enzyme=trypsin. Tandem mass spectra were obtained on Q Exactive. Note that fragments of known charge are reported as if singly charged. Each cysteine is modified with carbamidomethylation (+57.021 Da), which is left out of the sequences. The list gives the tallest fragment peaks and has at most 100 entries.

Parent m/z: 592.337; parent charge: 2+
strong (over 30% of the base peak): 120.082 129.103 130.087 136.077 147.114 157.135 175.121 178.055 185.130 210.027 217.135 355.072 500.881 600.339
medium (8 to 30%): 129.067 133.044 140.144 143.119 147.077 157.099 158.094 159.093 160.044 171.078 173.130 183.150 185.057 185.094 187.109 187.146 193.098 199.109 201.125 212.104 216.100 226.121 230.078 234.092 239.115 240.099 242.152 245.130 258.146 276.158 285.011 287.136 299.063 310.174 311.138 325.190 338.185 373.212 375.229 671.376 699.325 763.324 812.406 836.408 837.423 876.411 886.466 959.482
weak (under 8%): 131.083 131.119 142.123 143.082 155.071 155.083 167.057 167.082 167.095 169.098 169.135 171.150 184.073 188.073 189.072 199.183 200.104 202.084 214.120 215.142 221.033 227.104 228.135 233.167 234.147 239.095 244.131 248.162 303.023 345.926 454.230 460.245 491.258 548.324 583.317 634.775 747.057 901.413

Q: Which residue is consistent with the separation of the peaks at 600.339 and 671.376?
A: It works out to 71.037, which fits alanine (A) (residue mass 71.037).

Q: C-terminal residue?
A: Lysine, i.e. K.

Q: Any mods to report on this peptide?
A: No, none to report.

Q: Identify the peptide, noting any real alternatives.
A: AIISQAPQVEK
How sure: high, 99%

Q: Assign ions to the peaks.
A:
mz,ion
129.103,y1-H2O
130.087,y1-NH3
147.114,y1
157.135,a2
185.130,b2
258.146,y2-H2O
276.158,y2
287.136,int. SQA
325.190,int. PQV
375.229,y3
454.230,int. PQVE
583.317,y5-NH3
600.339,y5
671.376,y6
886.466,y8

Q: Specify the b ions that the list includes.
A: b2.

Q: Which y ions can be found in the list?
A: y1, y2, y3, y5, y6 and y8.

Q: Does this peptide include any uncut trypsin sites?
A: None were missed.

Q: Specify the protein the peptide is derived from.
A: Tyrosine-protein kinase ZAP-70 (ZAP70, P43403), residues 141 to 151.